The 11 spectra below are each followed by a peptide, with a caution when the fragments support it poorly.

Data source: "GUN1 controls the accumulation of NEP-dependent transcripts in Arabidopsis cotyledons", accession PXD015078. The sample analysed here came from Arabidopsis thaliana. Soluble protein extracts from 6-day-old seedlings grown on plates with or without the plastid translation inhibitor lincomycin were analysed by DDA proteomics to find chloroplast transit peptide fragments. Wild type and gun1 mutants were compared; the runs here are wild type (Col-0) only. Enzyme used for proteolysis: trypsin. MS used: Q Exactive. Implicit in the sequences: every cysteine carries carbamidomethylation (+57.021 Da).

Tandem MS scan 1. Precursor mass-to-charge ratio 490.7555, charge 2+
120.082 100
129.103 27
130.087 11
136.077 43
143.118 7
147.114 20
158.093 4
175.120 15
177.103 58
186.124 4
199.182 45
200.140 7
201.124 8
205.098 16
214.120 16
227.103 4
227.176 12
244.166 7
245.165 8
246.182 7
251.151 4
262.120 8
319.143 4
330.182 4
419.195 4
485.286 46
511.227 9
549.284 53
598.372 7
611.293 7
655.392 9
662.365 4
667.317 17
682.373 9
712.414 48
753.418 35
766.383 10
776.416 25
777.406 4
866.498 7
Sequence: GFGGIGGM(ox)LR [99%]
Calculated monoisotopic mass: 979.4909 Da
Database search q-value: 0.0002
Neutral mass: 979.496 Da
Stretches of unproven order: G1-F2, G6-L9
Identified fragments: 120.082 imm(F) | 158.093 y1-NH3 | 175.120 y1 | 177.103 a2 | 205.098 b2 | 262.120 b3 | 319.143 b4 | 485.286 y5-CH4SO | 549.284 y5 | 598.372 y6-CH4SO | 655.392 y7-CH4SO | 662.365 y6 | 712.414 y8-CH4SO | 776.416 y8

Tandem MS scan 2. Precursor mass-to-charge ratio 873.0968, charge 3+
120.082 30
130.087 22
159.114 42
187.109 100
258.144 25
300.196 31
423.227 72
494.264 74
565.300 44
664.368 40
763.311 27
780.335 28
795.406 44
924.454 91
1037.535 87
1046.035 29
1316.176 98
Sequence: IGCTAYNLGTGQGTSVLEMVAAFEK [90%]
Calculated monoisotopic mass: 2616.2564 Da
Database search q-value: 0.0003
Neutral mass: 2616.269 Da
Stretches of unproven order: I1-N7, L8-V16, F23-K25
Identified fragments: 120.082 imm(F) | 130.087 y1-NH3 | 159.114 internal-SV-CO | 187.109 internal-SV | 258.144 y2-H2O | 423.227 y3 | 494.264 y4 | 565.300 y5 | 664.368 y6 | 763.311 b7-NH3 | 780.335 b7 | 795.406 y7 | 924.454 y8 | 1037.535 y9

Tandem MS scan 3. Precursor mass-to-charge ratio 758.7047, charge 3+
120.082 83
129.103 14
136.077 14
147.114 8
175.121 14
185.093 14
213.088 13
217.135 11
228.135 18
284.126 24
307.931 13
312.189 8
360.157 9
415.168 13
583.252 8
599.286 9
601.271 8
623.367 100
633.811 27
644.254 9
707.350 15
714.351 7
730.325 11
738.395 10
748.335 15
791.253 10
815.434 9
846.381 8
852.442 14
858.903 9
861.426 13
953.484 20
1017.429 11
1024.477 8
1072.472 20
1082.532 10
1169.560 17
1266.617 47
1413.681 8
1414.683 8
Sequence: FPDAMSVIFPSETNDPTHLR [99%]
Calculated monoisotopic mass: 2273.0787 Da
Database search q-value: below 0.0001
Neutral mass: 2273.092 Da
Stretches of unproven order: F1-D3, A4-V7, P16-L19
Identified fragments: 120.082 imm(F) | 175.121 y1 | 185.093 internal-PS | 213.088 internal-PD | 217.135 a2 | 284.126 internal-PDA | 312.189 y5 2+ | 360.157 b3 | 415.168 internal-PDAM | 601.271 internal-PDAMSV | 623.367 y5 | 633.811 y11 2+ | 644.254 internal-PSETND | 707.350 y12 2+ | 730.325 b7-H2O | 738.395 y6 | 748.335 b7 | 852.442 y7 | 861.426 b8 | 953.484 y8 | 1082.532 y9 | 1169.560 y10 | 1266.617 y11 | 1413.681 y12 | 1414.683 y12 isotope

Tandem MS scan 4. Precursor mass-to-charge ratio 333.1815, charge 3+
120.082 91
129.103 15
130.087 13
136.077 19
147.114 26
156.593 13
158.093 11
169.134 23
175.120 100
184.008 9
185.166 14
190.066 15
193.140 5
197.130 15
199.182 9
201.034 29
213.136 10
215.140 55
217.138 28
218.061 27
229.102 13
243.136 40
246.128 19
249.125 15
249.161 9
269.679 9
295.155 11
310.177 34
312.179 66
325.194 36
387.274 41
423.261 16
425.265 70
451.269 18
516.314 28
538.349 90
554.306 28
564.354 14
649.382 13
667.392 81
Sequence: GCIELLHR [99%]
Calculated monoisotopic mass: 996.5175 Da
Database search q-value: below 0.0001
Neutral mass: 996.523 Da
Stretches of unproven order: G1-C2
Identified fragments: 156.593 y2 2+ | 158.093 y1-NH3 | 175.120 y1 | 190.066 a2 | 213.136 y3 2+ | 215.140 internal-IE-CO | 218.061 b2 | 243.136 internal-IE | 269.679 y4 2+ | 295.155 y2-NH3 | 312.179 y2 | 325.194 y5-H2O 2+ | 425.265 y3 | 538.349 y4 | 649.382 y5-H2O | 667.392 y5

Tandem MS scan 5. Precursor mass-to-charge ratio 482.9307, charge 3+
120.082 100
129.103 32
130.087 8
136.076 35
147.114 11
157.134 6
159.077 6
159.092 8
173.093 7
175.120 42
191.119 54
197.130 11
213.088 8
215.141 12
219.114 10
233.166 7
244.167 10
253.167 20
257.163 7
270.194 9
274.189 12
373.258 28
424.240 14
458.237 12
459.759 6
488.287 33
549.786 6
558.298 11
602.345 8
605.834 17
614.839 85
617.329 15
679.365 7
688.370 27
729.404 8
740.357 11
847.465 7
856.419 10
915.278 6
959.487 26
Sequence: AFIRPSGTEDVVR [99%]
Calculated monoisotopic mass: 1445.7627 Da
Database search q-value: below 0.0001
Neutral mass: 1445.770 Da
Stretches of unproven order: R4-G7
Identified fragments: 120.082 imm(F) | 159.077 internal-GT | 175.120 y1 | 191.119 a2 | 219.114 b2 | 257.163 y2-NH3 | 270.194 internal-IR | 274.189 y2 | 373.258 y3 | 488.287 y4 | 549.786 y10-NH3 2+ | 558.298 y10 2+ | 605.834 y11-H2O 2+ | 614.839 y11 2+ | 617.329 y5 | 679.365 y12-H2O 2+ | 688.370 y12 2+ | 729.404 b7

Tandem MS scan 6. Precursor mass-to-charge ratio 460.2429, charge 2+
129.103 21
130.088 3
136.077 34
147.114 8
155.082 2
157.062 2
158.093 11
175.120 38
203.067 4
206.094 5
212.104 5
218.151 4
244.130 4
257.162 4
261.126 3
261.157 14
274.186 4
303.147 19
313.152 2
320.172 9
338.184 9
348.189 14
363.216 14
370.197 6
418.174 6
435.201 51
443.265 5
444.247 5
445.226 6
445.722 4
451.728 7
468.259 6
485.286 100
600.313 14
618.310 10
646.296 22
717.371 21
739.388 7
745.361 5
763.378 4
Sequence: YRDPNVR [99%]
Calculated monoisotopic mass: 918.4672 Da
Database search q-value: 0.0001
Neutral mass: 918.471 Da
Stretches of unproven order: Y1-R2, P4-N5
Identified fragments: 136.077 imm(Y) | 158.093 y1-NH3 | 175.120 y1 | 212.104 internal-PN | 257.162 y2-NH3 | 274.186 y2 | 303.147 b2-NH3 | 320.172 b2 | 370.197 y6-NH3 2+ | 418.174 b3-NH3 | 435.201 b3 | 451.728 precursor-NH3 2+ | 468.259 y4-NH3 | 485.286 y4 | 600.313 y5 | 646.296 b5 | 717.371 a6 | 739.388 y6-NH3 | 745.361 b6

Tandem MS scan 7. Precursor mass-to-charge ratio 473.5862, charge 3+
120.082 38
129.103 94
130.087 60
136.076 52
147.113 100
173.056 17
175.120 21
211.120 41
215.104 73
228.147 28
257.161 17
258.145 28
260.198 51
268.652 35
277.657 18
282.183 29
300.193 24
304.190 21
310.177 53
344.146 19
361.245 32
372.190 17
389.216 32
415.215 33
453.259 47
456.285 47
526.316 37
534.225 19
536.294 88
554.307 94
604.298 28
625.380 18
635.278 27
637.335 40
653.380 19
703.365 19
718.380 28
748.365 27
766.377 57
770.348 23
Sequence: ARPQTVETFNQK [99%]
Calculated monoisotopic mass: 1417.7314 Da
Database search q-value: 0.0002
Neutral mass: 1417.737 Da
Stretches of unproven order: A1-R2, P3-Q4, T8-F9, N10-Q11
Identified fragments: 120.082 imm(F) | 129.103 y1-H2O | 130.087 y1-NH3 | 147.113 y1 | 211.120 b2-NH3 | 228.147 b2 | 257.161 y2-H2O | 258.145 y2-NH3 | 268.652 b5-H2O 2+ | 277.657 b5 2+ | 372.190 y3-NH3 | 389.216 y3 | 453.259 b4 | 526.316 a5 | 536.294 b5-H2O | 554.307 b5 | 625.380 a6 | 637.335 y5 | 653.380 b6 | 748.365 y6-H2O | 766.377 y6

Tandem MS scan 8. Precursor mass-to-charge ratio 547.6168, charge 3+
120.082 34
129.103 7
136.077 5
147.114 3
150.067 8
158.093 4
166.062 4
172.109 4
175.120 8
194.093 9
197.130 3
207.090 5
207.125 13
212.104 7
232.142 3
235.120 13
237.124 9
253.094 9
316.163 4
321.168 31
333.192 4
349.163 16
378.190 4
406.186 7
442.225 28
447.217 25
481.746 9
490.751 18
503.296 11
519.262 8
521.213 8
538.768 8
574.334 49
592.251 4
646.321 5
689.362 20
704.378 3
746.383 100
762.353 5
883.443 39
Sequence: DHKEVDKPVDQIFA [60%]
Neutral mass: 1639.829 Da
Identified fragments: 120.082 imm(F) | 237.124 y2 | 253.094 b2 | 646.321 b11 2+

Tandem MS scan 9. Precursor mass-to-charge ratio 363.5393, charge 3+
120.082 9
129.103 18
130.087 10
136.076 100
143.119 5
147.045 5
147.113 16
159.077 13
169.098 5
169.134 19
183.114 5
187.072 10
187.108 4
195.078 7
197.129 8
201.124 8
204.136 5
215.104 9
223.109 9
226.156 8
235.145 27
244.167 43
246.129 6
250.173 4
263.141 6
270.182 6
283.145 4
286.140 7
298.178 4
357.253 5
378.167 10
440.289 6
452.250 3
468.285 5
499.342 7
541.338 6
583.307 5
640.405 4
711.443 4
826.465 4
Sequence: EFTAPVTPVK [80%]; EFTAPVTVPK [5%]
Neutral mass: 1087.596 Da
Identified fragments (top candidate): 120.082 imm(F) | 129.103 y1-H2O | 130.087 y1-NH3 | 147.113 y1 | 378.167 b3 | 640.405 y6 | 711.443 y7

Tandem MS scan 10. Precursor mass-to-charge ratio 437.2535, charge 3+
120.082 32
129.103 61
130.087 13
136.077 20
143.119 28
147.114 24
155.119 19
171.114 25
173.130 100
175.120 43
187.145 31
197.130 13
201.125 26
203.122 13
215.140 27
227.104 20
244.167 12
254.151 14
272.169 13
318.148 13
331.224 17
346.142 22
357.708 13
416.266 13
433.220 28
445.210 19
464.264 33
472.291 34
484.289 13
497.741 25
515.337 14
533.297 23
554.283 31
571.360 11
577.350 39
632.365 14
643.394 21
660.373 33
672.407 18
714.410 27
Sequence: KQPEIHLFAAR [90%]
Calculated monoisotopic mass: 1308.7303 Da
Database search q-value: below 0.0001
Neutral mass: 1308.739 Da
Stretches of unproven order: K1-I5, F8-A10
Identified fragments: 120.082 imm(F) | 175.120 y1 | 357.708 y6 2+ | 464.264 y4 | 577.350 y5 | 714.410 y6

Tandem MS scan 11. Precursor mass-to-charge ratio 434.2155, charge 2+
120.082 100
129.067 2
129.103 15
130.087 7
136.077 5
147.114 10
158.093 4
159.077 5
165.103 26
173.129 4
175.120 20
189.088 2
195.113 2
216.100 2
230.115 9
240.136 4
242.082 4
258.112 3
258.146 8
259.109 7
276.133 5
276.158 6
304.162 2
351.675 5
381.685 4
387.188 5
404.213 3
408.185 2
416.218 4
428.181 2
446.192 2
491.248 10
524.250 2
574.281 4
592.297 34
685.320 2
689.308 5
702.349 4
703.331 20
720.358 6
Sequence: FQTSQEK [99%]
Calculated monoisotopic mass: 866.4134 Da
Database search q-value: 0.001
Neutral mass: 866.416 Da
Stretches of unproven order: none
Identified fragments: 120.082 imm(F) | 129.103 y1-H2O | 130.087 y1-NH3 | 147.114 y1 | 189.088 internal-TS | 216.100 internal-SQ | 230.115 internal-QT | 258.112 internal-QE | 258.146 y2-H2O | 259.109 b2-NH3 | 276.133 b2 | 276.158 y2 | 351.675 y6-H2O 2+ | 387.188 y3-NH3 | 404.213 y3 | 446.192 internal-TSQE | 491.248 y4 | 574.281 y5-H2O | 592.297 y5 | 702.349 y6-H2O | 703.331 y6-NH3 | 720.358 y6